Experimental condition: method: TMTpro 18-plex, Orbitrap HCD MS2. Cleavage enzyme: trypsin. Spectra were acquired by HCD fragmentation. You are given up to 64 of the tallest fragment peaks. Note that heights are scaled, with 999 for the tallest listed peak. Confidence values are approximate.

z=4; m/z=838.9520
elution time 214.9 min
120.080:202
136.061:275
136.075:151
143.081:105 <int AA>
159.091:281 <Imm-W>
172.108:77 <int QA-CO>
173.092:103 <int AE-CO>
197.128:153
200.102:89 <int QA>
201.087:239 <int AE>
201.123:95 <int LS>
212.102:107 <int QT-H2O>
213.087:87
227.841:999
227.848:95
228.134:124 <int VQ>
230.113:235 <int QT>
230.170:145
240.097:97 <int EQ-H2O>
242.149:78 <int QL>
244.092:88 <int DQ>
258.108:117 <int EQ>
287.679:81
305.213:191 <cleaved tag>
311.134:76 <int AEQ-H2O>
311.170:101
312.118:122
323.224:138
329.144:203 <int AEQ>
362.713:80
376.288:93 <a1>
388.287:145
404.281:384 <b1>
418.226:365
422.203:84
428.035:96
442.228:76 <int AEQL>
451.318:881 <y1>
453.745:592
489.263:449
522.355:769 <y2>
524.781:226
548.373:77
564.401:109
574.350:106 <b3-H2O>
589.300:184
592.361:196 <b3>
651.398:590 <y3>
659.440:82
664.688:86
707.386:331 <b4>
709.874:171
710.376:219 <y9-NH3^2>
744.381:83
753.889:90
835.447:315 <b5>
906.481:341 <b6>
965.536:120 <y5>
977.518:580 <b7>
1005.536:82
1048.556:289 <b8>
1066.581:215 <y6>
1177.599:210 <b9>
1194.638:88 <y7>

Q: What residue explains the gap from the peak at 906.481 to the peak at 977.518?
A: Peak-to-peak difference 71.037; matches alanine (A), residue mass 71.037.

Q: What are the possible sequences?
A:
1. [+304.2071]-VSTDQAAAEQLSLVQAELQTQWEAK[+304.2071] - near certain

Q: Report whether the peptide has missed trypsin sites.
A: No site was missed.

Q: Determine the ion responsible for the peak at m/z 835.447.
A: Identity of m/z 835.447: b5 - the first 5 residues (VSTDQ), charge 1+.

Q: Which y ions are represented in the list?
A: y1, y2, y3, y5, y6 and y7.